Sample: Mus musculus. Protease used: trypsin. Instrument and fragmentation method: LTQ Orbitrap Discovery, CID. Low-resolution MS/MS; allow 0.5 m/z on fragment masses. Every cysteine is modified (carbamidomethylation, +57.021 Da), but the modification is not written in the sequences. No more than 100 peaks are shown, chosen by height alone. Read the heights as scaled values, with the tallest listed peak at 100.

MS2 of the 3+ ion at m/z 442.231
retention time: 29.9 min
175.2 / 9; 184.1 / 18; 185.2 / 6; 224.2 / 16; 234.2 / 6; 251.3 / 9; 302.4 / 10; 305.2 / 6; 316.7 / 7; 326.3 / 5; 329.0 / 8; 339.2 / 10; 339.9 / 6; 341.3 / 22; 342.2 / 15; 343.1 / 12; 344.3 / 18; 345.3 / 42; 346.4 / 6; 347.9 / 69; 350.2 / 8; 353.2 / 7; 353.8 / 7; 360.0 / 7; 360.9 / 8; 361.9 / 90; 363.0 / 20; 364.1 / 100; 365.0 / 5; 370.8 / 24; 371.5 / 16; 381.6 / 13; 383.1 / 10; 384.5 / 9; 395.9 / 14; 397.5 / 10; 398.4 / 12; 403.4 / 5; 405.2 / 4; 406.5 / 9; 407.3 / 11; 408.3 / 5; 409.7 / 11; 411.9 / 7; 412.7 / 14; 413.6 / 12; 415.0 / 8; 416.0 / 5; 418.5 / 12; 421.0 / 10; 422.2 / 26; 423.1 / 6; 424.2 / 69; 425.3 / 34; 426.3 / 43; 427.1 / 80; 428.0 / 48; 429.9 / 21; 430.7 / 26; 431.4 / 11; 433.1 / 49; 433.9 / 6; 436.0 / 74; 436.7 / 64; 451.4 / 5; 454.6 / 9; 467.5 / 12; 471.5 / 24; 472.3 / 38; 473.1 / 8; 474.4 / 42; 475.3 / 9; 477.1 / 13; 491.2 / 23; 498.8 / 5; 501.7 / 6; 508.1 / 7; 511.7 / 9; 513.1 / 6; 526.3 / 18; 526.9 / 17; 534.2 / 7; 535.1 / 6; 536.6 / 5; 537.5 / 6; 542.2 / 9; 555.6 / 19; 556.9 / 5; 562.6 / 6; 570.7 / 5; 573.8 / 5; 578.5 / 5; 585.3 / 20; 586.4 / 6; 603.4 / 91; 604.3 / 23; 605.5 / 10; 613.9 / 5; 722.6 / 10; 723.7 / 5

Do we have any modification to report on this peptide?
No, there is none to report.

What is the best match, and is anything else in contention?
WRELHEEAVR (prob. 0.99)

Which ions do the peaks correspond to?
y1 = 175.2, y5++ = 302.4, b2-NH3 = 326.3, y3 = 345.3, b5++ = 361.9, y6++ = 370.8, b6++ = 426.3, y7++ = 427.1, b3 = 472.3, y4 = 474.4, y4 isotope = 475.3, b8++ = 526.3, y5 = 603.4, y5 isotope = 604.3

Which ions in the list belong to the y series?
y1, y3, y4, y5, y6 and y7.